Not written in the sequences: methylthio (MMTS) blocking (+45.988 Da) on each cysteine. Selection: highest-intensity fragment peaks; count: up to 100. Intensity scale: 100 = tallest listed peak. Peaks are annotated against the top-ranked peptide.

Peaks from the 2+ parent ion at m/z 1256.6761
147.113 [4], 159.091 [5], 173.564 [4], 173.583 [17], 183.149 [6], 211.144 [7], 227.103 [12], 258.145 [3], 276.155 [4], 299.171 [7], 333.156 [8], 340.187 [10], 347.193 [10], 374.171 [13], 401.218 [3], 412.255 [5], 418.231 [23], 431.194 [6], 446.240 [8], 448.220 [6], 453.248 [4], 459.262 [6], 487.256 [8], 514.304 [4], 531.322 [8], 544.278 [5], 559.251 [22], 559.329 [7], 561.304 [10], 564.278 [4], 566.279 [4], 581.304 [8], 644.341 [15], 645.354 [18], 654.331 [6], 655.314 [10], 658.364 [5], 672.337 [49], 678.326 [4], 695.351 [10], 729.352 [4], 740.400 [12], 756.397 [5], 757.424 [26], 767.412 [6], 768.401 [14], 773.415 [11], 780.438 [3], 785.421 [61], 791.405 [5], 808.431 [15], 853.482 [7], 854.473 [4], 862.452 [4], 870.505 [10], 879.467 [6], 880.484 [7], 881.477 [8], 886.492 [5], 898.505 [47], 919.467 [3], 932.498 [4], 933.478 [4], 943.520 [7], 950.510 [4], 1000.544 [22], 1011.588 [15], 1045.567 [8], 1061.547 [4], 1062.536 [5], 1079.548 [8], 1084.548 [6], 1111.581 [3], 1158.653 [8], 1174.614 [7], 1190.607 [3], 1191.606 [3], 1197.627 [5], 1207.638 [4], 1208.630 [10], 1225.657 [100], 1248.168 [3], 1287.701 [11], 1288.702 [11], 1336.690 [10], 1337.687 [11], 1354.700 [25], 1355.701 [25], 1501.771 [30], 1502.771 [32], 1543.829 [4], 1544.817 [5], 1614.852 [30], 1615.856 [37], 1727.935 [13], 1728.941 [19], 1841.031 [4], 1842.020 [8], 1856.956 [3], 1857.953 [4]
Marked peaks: y1 at 147.113, y2 at 276.155, y3 at 347.193, y4 at 418.231, y6 at 645.354, y7 at 773.415, y9 at 943.520, y10 at 1000.544, y12 at 1225.657, y13 at 1354.700, y14 at 1501.771, y15 at 1614.852, y16 at 1727.935, y17 at 1841.031, b2 at 211.144, b3 at 340.187, b4 at 487.256, b5 at 544.278, b6 at 672.337, b7 at 785.421, b8 at 898.505, b9 at 1011.588, b10 at 1158.653, b11 at 1287.701, y2-H2O at 258.145, y7-NH3 at 756.397, y11-NH3 at 1111.581, y12-H2O at 1207.638, y12-NH3 at 1208.630, y13-H2O at 1336.690, b6-H2O at 654.331, b6-NH3 at 655.314, b7-H2O at 767.412, b7-NH3 at 768.401, b8-NH3 at 881.477, a2 at 183.149, a4 at 459.262, a6 at 644.341, a7 at 757.424, a8 at 870.505, precursor-NH3^2+ at 1248.168, int(PE) at 227.103, int(GQL) at 299.171, int(FGQ) at 333.156, int(PEF) at 374.171, int(GQLI) at 412.255, int(PEFG) at 431.194, int(FGQL) at 446.240, int(PQGGL) at 453.248, int(PEFGQ) at 559.251, int(PQGGLQ) at 581.304, b11 13C at 1288.702, y13-H2O 13C at 1337.687, y13 13C at 1355.701, y14 13C at 1502.771, y15 13C at 1615.856, y16 13C at 1728.941, y17 13C at 1842.020
Best candidate: LPEFGQLILFEPQGGLQNIAAEK (prob. 99%)
Modifications: none
Chemical formula: C116H182N28O34
Precursor mass error: +0.1 ppm
Bonds covered: 18 of 22
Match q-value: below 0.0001

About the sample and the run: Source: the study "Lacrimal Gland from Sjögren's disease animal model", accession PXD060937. Biological source: Mus musculus. Sample details: material: lacrimal gland; strain: NOR/LtJ (NOD-derived); health: Sjögren's disease model (dry eye); time: 38 weeks of age; extract: urea lysate, S-Trap tryptic digest. The sample was digested using trypsin. Instrument = Orbitrap Fusion ETD; fragmentation = HCD.